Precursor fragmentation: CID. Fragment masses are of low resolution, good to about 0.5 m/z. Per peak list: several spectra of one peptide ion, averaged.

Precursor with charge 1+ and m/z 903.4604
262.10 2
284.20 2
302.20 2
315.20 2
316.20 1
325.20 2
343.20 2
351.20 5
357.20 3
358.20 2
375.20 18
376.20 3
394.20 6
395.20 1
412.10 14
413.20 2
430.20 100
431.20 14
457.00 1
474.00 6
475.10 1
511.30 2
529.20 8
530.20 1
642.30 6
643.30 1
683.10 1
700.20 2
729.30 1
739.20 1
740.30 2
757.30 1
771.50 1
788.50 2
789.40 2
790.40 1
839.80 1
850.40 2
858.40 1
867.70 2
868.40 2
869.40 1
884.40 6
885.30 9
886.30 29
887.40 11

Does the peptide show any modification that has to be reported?
Yes, report oxidation on M2.

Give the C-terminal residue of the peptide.
K, that is, lysine.

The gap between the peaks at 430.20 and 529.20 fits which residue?
The match is valine (V): gap 99.00, residue mass 99.07.

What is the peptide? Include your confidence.
NM(+15.99)PAVIDK [very high]

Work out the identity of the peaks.
375.20 → y3
376.20 → y3 13C
412.10 → b4-H2O
413.20 → b4-H2O 13C
430.20 → b4
431.20 → b4 13C
529.20 → b5
530.20 → b5 13C
789.40 → y7
790.40 → y7 13C
885.30 → precursor-H2O

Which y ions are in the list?
y3 and y7.